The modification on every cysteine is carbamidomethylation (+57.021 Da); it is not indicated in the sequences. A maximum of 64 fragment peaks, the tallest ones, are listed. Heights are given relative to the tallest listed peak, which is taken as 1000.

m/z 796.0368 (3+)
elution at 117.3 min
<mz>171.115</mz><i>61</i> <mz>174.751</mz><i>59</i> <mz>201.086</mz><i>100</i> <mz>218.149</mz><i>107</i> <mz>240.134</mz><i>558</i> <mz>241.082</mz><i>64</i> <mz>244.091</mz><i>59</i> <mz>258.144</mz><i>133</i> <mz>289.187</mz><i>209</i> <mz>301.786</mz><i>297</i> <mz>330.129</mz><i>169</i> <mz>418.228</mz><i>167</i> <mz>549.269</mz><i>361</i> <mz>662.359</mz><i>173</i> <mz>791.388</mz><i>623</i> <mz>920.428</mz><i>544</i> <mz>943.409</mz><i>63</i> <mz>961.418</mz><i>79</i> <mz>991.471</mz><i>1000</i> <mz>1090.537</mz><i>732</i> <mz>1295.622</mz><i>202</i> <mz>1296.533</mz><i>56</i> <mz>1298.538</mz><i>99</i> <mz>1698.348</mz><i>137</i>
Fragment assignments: y2 +AK at 218.15, y3 +A at 289.19, y4 +E at 418.23, y5 +M at 549.27, y6 +L at 662.36, y7 +E at 791.39, y8 +E at 920.43, y9 +A at 991.47, y10 +V at 1090.54, b3 +GTV at 258.14, b10 at 961.42, b3-H2O at 240.13, b10-H2O at 943.41, AE internal at 201.09, DAG internal at 244.09, AEE internal at 330.13
What it could be:
* GTVLDTDAGMMGFVAEELMEAAK 99%
Formula: C101H164N24O36S3 | Theoretical neutral mass: 2385.0902 Da | Mass error: -0.7 ppm | Matched intensity: 84% | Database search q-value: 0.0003 | Species: Sordaria macrospora | Measured neutral mass: 2385.089 Da

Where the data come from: The sample was prepared from Sordaria macrospora. The sample: strain: R19027 (wild type); genotype: wild type; genome: PRJNA391581; material: mycelium; time: 7 days; medium: BMM liquid medium; method: trypsin digestion, pH 8. The protein sample was treated with trypsin for digestion.